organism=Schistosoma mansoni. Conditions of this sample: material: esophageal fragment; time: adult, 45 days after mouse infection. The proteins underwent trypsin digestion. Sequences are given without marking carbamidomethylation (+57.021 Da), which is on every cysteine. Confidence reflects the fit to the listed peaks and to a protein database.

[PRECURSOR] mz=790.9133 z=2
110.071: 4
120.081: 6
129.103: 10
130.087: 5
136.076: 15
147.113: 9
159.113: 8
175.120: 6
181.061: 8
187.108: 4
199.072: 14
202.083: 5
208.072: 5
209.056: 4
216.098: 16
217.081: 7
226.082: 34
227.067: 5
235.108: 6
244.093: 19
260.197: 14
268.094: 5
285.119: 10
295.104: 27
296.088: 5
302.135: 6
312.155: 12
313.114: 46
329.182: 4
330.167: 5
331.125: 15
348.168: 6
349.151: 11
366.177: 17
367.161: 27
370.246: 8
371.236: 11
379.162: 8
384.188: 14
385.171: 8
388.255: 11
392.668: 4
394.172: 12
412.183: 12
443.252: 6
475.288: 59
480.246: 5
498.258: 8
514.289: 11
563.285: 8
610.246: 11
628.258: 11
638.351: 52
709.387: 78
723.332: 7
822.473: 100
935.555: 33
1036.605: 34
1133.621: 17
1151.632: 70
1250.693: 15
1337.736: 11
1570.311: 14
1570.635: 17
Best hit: ENSVDTLLAYSQLK [firm, 99%]
Molecular formula: C69H113N17O25
Calculated mass: 1579.8094 Da
Precursor error: +1.7 ppm
Share of listed intensity explained: 74%
Bonds covered: 12 of 13
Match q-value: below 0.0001
Source protein: Aldedh domain-containing protein (G4VAZ9)
Location: 485-498
Species: Schistosoma mansoni
Peak assignments:
110.071: 4 <unassigned>
120.081: 6 <unassigned>
129.103: 10 <y1-H2O+>
130.087: 5 <y1-NH3+>
136.076: 15 <Imm-Y>
147.113: 9 <y1+>
159.113: 8 <int. SV-CO>
175.120: 6 <unassigned>
181.061: 8 <unassigned>
187.108: 4 <int. SV>
199.072: 14 <int. DT-H2O>
202.083: 5 <int. NS>
208.072: 5 <unassigned>
209.056: 4 <unassigned>
216.098: 16 <a2+>
217.081: 7 <int. DT>
226.082: 34 <b2-H2O+>
227.067: 5 <b2-NH3+>
235.108: 6 <int. AY>
244.093: 19 <b2+>
260.197: 14 <y2+>
268.094: 5 <unassigned>
285.119: 10 <unassigned>
295.104: 27 <unassigned>
296.088: 5 <unassigned>
302.135: 6 <int. SVD>
312.155: 12 <int. DTL-H2O>
313.114: 46 <b3-H2O+>
329.182: 4 <int. SQL>
330.167: 5 <int. DTL>
331.125: 15 <b3+>
348.168: 6 <unassigned>
349.151: 11 <unassigned>
366.177: 17 <unassigned>
367.161: 27 <unassigned>
370.246: 8 <y3-H2O+>
371.236: 11 <unassigned>
379.162: 8 <int. YSQ>
384.188: 14 <unassigned>
385.171: 8 <unassigned>
388.255: 11 <y3+>
392.668: 4 <unassigned>
394.172: 12 <unassigned>
412.183: 12 <b4-H2O+>
443.252: 6 <int. DTLL>
475.288: 59 <y4+>
480.246: 5 <unassigned>
498.258: 8 <unassigned>
514.289: 11 <unassigned>
563.285: 8 <unassigned>
610.246: 11 <unassigned>
628.258: 11 <b6-H2O+>
638.351: 52 <y5+>
709.387: 78 <y6+>
723.332: 7 <unassigned>
822.473: 100 <y7+>
935.555: 33 <y8+>
1036.605: 34 <y9+>
1133.621: 17 <y10-H2O+>
1151.632: 70 <y10+>
1250.693: 15 <y11+>
1337.736: 11 <y12+>
1570.311: 14 <unassigned>
1570.635: 17 <unassigned>